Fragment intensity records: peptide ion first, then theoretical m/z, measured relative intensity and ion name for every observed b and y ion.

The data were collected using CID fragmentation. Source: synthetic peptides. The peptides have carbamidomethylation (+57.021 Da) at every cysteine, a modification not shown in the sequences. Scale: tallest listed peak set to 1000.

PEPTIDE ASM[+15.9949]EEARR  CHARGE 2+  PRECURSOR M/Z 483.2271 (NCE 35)
159.076   68 = b2, 175.119   591 = y1, 266.154   364 = y4^2, 306.112   68 = b3, 330.675   136 = y5^2, 331.220   114 = y2, 396.171   273 = b7^2, 402.257   1000 = y3
404.193   227 = y6^2, 435.154   136 = b4, 447.709   250 = y7^2, 531.300   295 = y4, 564.197   136 = b5, 660.342   114 = y5, 791.335   477 = b7

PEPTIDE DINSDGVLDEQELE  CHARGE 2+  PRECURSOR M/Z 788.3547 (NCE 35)
261.145   69 = y2, 343.161   46 = b3, 390.187   34 = y3, 430.193   34 = b4, 518.246   103 = y4, 545.220   92 = b5, 602.242   46 = b6, 647.288   115 = y5
701.310   678 = b7, 762.315   540 = y6, 814.394   402 = b8, 875.399   1000 = y7, 929.421   172 = b9, 974.468   57 = y8, 1031.489   149 = y9, 1058.464   161 = b10
1146.516   80 = y10, 1186.522   103 = b11, 1233.548   80 = y11, 1315.565   322 = b12, 1428.649   138 = b13

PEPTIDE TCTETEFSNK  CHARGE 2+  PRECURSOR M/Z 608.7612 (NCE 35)
261.156   30 = y2, 262.086   290 = b2, 348.188   120 = y3, 363.133   50 = b3, 492.176   70 = b4, 495.256   180 = y4, 558.237   90 = y9^2, 593.224   30 = b5
624.299   100 = y5, 722.266   50 = b6, 725.346   240 = y6, 854.389   210 = y7, 869.335   50 = b7, 955.437   1000 = y8, 956.367   440 = b8, 1070.410   20 = b9